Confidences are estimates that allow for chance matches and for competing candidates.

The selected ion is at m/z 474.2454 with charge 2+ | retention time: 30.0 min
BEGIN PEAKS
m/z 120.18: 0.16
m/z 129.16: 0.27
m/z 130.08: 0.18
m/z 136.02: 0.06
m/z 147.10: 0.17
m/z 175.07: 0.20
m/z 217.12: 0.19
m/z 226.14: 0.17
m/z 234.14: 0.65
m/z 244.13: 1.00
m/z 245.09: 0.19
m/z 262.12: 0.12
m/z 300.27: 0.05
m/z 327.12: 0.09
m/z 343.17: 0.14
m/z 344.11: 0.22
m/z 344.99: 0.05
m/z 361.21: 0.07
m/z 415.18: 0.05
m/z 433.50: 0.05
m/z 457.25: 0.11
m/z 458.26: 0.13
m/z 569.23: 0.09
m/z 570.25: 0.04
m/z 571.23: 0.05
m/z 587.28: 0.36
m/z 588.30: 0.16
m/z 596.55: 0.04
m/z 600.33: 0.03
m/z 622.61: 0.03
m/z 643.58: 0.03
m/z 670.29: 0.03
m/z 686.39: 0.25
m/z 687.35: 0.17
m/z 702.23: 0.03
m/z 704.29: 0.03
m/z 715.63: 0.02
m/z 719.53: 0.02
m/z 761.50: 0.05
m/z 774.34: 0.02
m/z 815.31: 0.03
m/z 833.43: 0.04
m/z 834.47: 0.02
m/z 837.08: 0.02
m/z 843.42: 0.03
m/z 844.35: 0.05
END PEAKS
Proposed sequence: NFVEDVPK
Chance of being right: 0.99
Modifications: none; Formula: C43H66N10O14; Theoretical neutral mass: 946.4760 Da; Share of listed intensity explained: 68%; Bonds covered: 6 of 7; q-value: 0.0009; Observed mass: 946.476 Da
Fragment annotation: 120.18 F immonium; 129.16 y1-H2O; 147.10 y1; 226.14 y2-H2O; 234.14 a2; 244.13 y2; 262.12 b2; 343.17 b3-H2O or y3; 344.11 b3-NH3; 361.21 b3; 458.26 y4; 569.23 y5-H2O; 587.28 y5; 588.30 y5 isotope; 686.39 y6; 704.29 b6; 833.43 y7; 834.47 y7 isotope

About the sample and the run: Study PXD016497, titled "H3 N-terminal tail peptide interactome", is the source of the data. The sample was sourced from Xenopus laevis. The sample: material: egg extract; extract: biotinylated H3.3 N-terminal tail peptide pull-down, streptavidin beads. Proteins were proteolysed with trypsin. Spectra were acquired by HCD fragmentation; the instrument was Orbitrap Fusion. Low-resolution MS/MS; allow 0.5 m/z on fragment masses.